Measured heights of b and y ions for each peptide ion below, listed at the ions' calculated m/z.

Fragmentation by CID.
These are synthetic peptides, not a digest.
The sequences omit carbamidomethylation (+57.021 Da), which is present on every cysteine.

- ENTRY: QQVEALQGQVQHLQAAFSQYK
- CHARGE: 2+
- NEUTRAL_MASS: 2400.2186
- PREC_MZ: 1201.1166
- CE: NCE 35
mz        Int.      Annotation
-----------------------------
438.235   0.02      y3
525.267   0.13      y4
596.809   0.02      y10(2+)
669.357   0.03      b6
672.335   0.16      y5
673.844   0.05      b12(2+)
743.372   0.17      y6
794.416   0.02      b14(2+)
797.415   0.05      b7
802.913   0.03      y14(2+)
814.409   0.21      y7
829.934   0.02      b15(2+)
854.437   0.02      b8
865.453   0.01      b16(2+)
866.942   0.08      y15(2+)
923.484   0.10      y16(2+)
938.987   0.02      b17(2+)
942.468   0.16      y8
959.003   0.28      y17(2+)
982.495   0.05      b9
1023.524  0.12      y18(2+)
1046.532  0.05      b19(2+)
1055.552  0.20      y9
1073.058  0.10      y19(2+)
1081.564  0.05      b10
1128.064  0.09      b20(2+)
1137.087  0.04      y20(2+)
1192.611  1.00      y10
1320.670  0.22      y11
1346.681  0.04      b12
1419.738  0.13      y12
1459.765  0.06      b13
1547.797  0.03      y13
1587.824  0.06      b14
1604.818  0.25      y14
1658.861  0.04      b15
1729.898  0.02      b16
1732.877  0.06      y15
1845.961  0.02      y16
1876.966  0.03      b17
1916.998  0.04      y17
$$$$

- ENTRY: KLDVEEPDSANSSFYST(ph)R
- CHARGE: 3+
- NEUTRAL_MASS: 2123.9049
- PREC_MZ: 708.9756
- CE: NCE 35
mz        Int.      Annotation
-----------------------------
242.186   0.03      b2
303.618   0.02      y4(2+)
356.133   0.05      y2
357.213   0.03      b3
377.152   0.08      y5(2+)
406.213   0.06      b7(2+)
420.668   0.04      y6(2+)
443.165   0.24      y3
456.282   0.10      b4
464.184   0.11      y7(2+)
507.243   0.16      b9(2+)
521.206   0.18      y8(2+)
542.761   0.12      b10(2+)
556.724   0.05      y9(2+)
585.324   0.22      b5
599.783   0.02      b11(2+)
600.240   0.40      y10(2+)
606.228   1.00      y4
643.299   0.87      b12(2+)
657.754   0.10      y11(2+)
686.815   0.47      b13(2+)
714.367   0.25      b6
753.297   0.70      y5
760.349   0.52      b14(2+)
770.801   0.07      y13(2+)
811.420   0.02      b7
835.323   0.09      y14(2+)
840.329   0.44      y6
841.881   0.41      b15(2+)
884.857   0.02      y15(2+)
885.397   0.13      b16(2+)
926.447   0.11      b8
927.361   0.33      y7
942.370   0.07      y16(2+)
975.904   0.03      b17(2+)
998.912   0.02      y17(2+)
1013.479  0.11      b9
1041.404  0.21      y8
1084.516  0.27      b10
1112.441  0.02      y9
1198.559  0.07      b11
1199.473  0.08      y10
1285.591  0.02      b12
1372.623  0.02      b13
$$$$

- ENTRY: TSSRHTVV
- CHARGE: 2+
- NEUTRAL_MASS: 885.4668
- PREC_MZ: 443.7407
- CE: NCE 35
mz        Int.      Annotation
-----------------------------
189.087   0.02      b2
217.155   0.05      y2
285.143   0.01      b5(2+)
318.202   0.02      y3
335.667   0.30      b6(2+)
349.701   0.07      y6(2+)
385.201   1.00      b7(2+)
393.217   0.05      y7(2+)
432.220   0.03      b4
569.279   0.09      b5
670.327   0.11      b6
698.394   0.07      y6
769.395   0.05      b7
785.426   0.01      y7
$$$$

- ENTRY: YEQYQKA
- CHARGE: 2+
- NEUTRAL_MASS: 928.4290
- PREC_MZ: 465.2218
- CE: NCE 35
mz        Int.      Annotation
-----------------------------
218.150   0.16      y2
293.113   0.60      b2
319.169   0.03      y5(2+)
346.208   0.08      y3
383.690   0.01      y6(2+)
421.172   0.50      b3
509.272   0.33      y4
584.235   0.10      b4
637.330   1.00      y5
712.294   0.32      b5
766.373   0.08      y6
840.389   0.02      b6
$$$$

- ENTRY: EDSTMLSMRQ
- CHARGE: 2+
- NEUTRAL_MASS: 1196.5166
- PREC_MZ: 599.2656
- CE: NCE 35
mz        Int.      Annotation
-----------------------------
245.077   0.02      b2
303.178   0.14      y2
332.109   0.01      b3
433.157   0.03      b4
434.218   0.25      y3
477.231   0.04      y8(2+)
521.250   1.00      y4
526.231   0.11      b9(2+)
534.744   0.03      y9(2+)
564.197   0.11      b5
634.334   0.57      y5
677.281   0.16      b6
764.313   0.05      b7
765.375   0.23      y6
866.422   0.06      y7
895.354   0.03      b8
953.454   0.08      y8
1051.455  0.32      b9
$$$$

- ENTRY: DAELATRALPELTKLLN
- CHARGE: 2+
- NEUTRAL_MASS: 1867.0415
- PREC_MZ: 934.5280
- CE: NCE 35
mz        Int.      Annotation
-----------------------------
487.324   0.03      y4
588.372   0.04      y5
640.846   0.01      b12(2+)
684.914   0.03      y12(2+)
691.370   0.03      b13(2+)
701.456   0.04      y6
720.433   0.01      y13(2+)
755.417   0.04      b14(2+)
757.384   0.08      b7
776.975   0.03      y14(2+)
811.959   0.66      b15(2+)
828.421   0.15      b8
830.498   0.01      y7
841.496   0.02      y15(2+)
868.501   0.34      b16(2+)
877.015   0.20      y16(2+)
941.505   1.00      b9
1038.558  0.03      b10
1040.635  0.02      y9
1111.672  0.02      y10
1167.600  0.19      b11
1267.773  0.01      y11
1280.684  0.28      b12
1381.732  0.23      b13
1509.827  0.07      b14
$$$$

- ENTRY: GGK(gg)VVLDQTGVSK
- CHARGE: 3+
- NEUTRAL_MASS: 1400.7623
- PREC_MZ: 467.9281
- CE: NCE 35
mz        Int.      Annotation
-----------------------------
147.113   0.01      y1
228.632   0.07      b4(2+)
234.145   0.08      y2
246.145   0.02      y5(2+)
278.166   0.12      b5(2+)
310.174   0.05      y6(2+)
333.213   0.05      y3
334.708   0.32      b6(2+)
357.188   0.10      b3
367.688   0.23      y7(2+)
390.235   0.21      y4
392.222   0.23      b7(2+)
424.230   0.35      y8(2+)
456.257   1.00      b4
491.282   0.25      y5
506.775   0.12      b9(2+)
523.298   0.05      y10(2+)
535.285   0.02      b10(2+)
555.325   0.41      b5
584.820   0.09      b11(2+)
619.341   0.23      y6
628.336   0.04      b12(2+)
644.367   0.17      y11(2+)
668.409   0.20      b6
672.878   0.03      y12(2+)
734.368   0.36      y7
783.436   0.04      b7
847.452   0.12      y8
$$$$

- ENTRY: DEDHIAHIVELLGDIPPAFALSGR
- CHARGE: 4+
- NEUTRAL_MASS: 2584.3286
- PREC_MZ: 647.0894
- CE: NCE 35
mz        Int.      Annotation
-----------------------------
319.172   0.02      y3
409.675   0.02      b7(2+)
432.257   0.04      y4
458.256   1.00      y9(2+)
481.581   0.02      b13(3+)
503.294   0.03      y5
514.798   0.02      y10(2+)
519.923   0.02      b14(3+)
557.618   0.09      b15(3+)
572.311   0.02      y11(2+)
580.273   0.01      b10(2+)
600.822   0.03      y12(2+)
610.247   0.02      b5
622.320   0.01      b17(3+)
635.691   0.01      y18(3+)
636.815   0.05      b11(2+)
693.357   0.11      b12(2+)
695.021   0.02      b19(3+)
718.700   0.06      b20(3+)
721.399   0.02      y7
756.395   0.04      b21(3+)
779.381   0.55      b14(2+)
785.406   0.05      b22(3+)
818.343   0.13      b7
835.923   0.82      b15(2+)
884.449   0.02      b16(2+)
915.505   0.09      y9
968.494   0.02      b18(2+)
1077.547  0.03      b20(2+)
$$$$

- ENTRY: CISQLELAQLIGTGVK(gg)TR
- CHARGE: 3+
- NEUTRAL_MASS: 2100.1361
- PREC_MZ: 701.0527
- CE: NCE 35
mz        Int.      Annotation
-----------------------------
274.122   0.12      b2
276.167   0.06      y2
361.154   0.04      b3
388.225   0.03      y6(2+)
416.735   0.04      y7(2+)
473.277   0.10      y8(2+)
489.213   0.04      b4
518.305   0.20      y3
529.819   0.05      y9(2+)
593.849   0.04      y10(2+)
602.297   0.09      b5
617.373   0.16      y4
629.367   0.07      y11(2+)
674.394   0.34      y5
685.909   0.13      y12(2+)
731.339   0.08      b6
750.431   0.21      y13(2+)
775.442   0.20      y6
806.973   0.13      y14(2+)
832.464   0.74      y7
844.423   0.10      b7
871.002   0.14      y15(2+)
913.496   0.03      b16(2+)
914.518   0.82      y16(2+)
915.460   1.00      b8
945.548   0.22      y8
964.019   0.03      b17(2+)
971.060   0.03      y17(2+)
1043.519  0.19      b9
1058.632  0.06      y9
1156.603  0.14      b10
1186.690  0.02      y10
1257.727  0.01      y11
1269.687  0.02      b11
$$$$

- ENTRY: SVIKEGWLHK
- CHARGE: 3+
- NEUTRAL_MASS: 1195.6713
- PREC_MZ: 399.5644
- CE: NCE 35
mz        Int.      Annotation
-----------------------------
147.113   0.02      y1
187.108   0.12      b2
279.168   0.01      b5(2+)
284.172   0.01      y2
320.682   0.05      y5(2+)
385.203   0.03      y6(2+)
449.251   0.06      y7(2+)
457.261   0.02      b8(2+)
505.793   1.00      y8(2+)
525.790   0.05      b9(2+)
555.327   0.03      y9(2+)
557.329   0.01      b5
614.351   0.01      b6
769.399   0.02      y6
$$$$

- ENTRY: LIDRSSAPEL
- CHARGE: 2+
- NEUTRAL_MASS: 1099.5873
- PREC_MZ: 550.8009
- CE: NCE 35
mz        Int.      Annotation
-----------------------------
227.175   0.18      b2
261.145   0.02      y2
342.202   0.01      b3
358.197   0.79      y3
420.732   0.07      b8(2+)
429.234   0.09      y4
485.254   0.56      b9(2+)
494.259   0.03      y9(2+)
498.303   0.03      b4
585.336   0.01      b5
672.367   0.08      b6
743.405   1.00      b7
759.400   0.02      y7
840.457   0.01      b8
874.427   0.14      y8
969.500   0.07      b9
$$$$